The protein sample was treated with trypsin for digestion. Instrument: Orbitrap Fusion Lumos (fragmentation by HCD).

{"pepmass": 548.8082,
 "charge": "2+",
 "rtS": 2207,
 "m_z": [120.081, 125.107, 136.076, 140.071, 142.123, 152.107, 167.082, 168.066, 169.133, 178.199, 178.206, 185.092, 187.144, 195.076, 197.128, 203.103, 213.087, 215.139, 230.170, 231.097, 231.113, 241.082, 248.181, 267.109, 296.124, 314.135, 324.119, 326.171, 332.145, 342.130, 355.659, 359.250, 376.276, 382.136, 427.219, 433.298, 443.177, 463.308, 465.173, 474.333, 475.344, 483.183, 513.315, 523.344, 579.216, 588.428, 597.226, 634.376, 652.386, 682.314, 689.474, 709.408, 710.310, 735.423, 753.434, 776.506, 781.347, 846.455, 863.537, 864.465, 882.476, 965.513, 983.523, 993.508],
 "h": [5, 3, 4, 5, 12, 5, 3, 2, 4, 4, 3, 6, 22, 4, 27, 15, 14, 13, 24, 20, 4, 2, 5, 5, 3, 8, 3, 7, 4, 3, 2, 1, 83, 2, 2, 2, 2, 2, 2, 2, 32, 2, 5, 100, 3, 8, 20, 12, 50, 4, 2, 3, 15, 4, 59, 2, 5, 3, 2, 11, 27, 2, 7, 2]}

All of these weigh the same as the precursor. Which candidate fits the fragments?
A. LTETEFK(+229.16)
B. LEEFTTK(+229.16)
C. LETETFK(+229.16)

Answer: A
The b and y ions that match come to 7 for A, 2 for B and 4 for C.

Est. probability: 0.99
Explained peaks:
376.276: y1
523.344: y2
652.386: y3
753.434: y4
882.476: y5
983.523: y6
215.139: b2
359.250: y1-NH3
634.376: y3-H2O
735.423: y4-H2O
864.465: y5-H2O
965.513: y6-H2O
197.128: b2-H2O
326.171: b3-H2O
427.219: b4-H2O
187.144: a2
203.103: TE-CO internal
213.087: TE-H2O internal
231.097: TE internal
314.135: TET-H2O internal
332.145: TET internal
120.081: immonium F
230.170: whole tag